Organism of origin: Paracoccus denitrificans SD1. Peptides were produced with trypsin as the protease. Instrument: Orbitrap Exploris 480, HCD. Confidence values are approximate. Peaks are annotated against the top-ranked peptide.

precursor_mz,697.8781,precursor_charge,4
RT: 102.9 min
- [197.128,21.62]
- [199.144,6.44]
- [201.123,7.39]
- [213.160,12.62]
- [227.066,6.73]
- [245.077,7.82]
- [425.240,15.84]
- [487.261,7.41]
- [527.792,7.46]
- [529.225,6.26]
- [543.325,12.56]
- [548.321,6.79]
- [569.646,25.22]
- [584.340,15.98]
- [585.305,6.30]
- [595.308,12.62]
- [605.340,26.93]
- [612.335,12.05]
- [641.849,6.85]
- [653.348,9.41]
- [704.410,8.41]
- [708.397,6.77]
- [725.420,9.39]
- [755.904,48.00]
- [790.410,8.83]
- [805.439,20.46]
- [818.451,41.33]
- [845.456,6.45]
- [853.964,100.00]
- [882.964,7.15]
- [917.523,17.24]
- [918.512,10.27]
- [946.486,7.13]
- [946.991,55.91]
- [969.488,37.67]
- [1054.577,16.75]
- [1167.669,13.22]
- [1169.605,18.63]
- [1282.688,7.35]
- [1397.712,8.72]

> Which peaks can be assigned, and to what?
548.321 [y4] | 605.340 [y5] | 704.410 [y6] | 818.451 [y7] | 917.523 [y8] | 1054.577 [y9] | 527.792 [y9²⁺] | 1169.605 [y10] | 585.305 [y10²⁺] | 1282.688 [y11] | 641.849 [y11²⁺] | 1397.712 [y12] | 755.904 [y13²⁺] | 805.439 [y14²⁺] | 853.964 [y15²⁺] | 569.646 [y15³⁺] | 213.160 [b2] | 612.335 [b6] | 725.420 [b7] | 969.488 [b9] | 845.456 [y15-NH3²⁺] | 595.308 [b6-NH3] | 708.397 [b7-NH3] | 584.340 [a6] | 197.128 [internal PV] | 227.066 [internal ED-H2O] | 245.077 [internal ED] | 425.240 [internal DIPV] | 653.348 [internal PVLDID]

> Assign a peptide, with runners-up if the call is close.
VLLDNGIEDIPVLDIDHVNVGPYIR, 99%

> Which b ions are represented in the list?
b2, b6, b7 and b9.

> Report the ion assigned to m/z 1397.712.
The signal at m/z 1397.712 corresponds to y12, namely the last 12 residues (DIDHVNVGPYIR), charge 1+.

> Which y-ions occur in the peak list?
y4, y5, y6, y7, y8, y9, y10, y11, y12, y13, y14 and y15.